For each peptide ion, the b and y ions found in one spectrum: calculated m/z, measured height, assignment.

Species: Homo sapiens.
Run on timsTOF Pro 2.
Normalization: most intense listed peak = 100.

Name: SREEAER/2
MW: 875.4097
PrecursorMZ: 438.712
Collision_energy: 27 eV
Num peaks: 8
244.140 33 b2+
304.162 63 y2+
375.199 100 y3+
502.226 58 b4+
504.241 48 y4+
573.263 53 b5+
633.284 66 y5+
702.305 45 b6+

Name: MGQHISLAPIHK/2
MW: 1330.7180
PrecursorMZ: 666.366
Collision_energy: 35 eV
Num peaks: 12
284.172 85 y2+
397.256 54 y3+
454.187 59 b4+
494.309 85 y4+
567.271 17 b5+
654.303 17 b6+
765.462 100 y7+
767.387 69 b7+
838.424 75 b8+
878.546 46 y8+
935.477 36 b9+
1048.561 25 b10+

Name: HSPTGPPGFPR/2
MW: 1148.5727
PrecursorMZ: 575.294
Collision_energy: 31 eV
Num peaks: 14
225.098 50 b2+
272.172 63 y2+
322.151 69 b3+
423.199 10 b4+
476.262 53 y4+
480.220 25 b5+
573.314 34 y5+
670.367 36 y6+
727.389 30 y7+
731.347 50 b8+
828.436 67 y8+
878.416 10 b9+
925.489 100 y9+
1012.521 30 y10+

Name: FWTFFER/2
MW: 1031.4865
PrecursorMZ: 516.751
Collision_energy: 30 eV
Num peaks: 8
304.162 22 y2+
334.155 28 b2+
435.203 24 b3+
451.230 48 y3+
582.271 7 b4+
598.298 33 y4+
699.346 100 y5+
885.425 6 y6+

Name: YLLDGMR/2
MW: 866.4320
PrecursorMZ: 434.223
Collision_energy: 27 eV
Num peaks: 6
277.155 50 b2+
306.159 24 y2+
363.181 45 y3+
478.208 70 y4+
591.292 100 y5+
704.376 27 y6+

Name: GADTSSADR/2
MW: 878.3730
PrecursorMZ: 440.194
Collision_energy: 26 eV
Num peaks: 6
361.183 30 y3+
448.215 46 y4+
519.205 65 b6+
535.247 100 y5+
636.295 14 y6+
751.322 46 y7+

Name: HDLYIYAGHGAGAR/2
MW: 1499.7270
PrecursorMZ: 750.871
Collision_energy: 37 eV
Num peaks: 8
253.093 51 b2+
366.177 15 b3+
529.241 100 b4+
625.316 66 y7+
642.325 66 b5+
859.417 31 y9+
972.501 55 y10+
1135.564 18 y11+

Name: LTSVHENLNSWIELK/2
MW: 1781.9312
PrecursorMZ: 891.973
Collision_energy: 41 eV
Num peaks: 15
260.197 84 y2+
389.239 53 y3+
401.239 64 b4+
502.324 14 y4+
538.298 100 b5+
667.341 17 b6+
688.403 56 y5+
775.435 36 y6+
781.384 17 b7+
889.478 40 y7+
894.468 93 b8+
1008.511 14 b9+
1116.605 16 y9+
1245.647 37 y10+
1281.622 16 b11+

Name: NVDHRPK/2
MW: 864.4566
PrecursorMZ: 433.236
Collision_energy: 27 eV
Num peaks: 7
244.166 40 y2+
329.146 26 b3+
400.267 49 y3+
466.204 21 b4+
537.326 100 y4+
622.306 48 b5+
652.353 88 y5+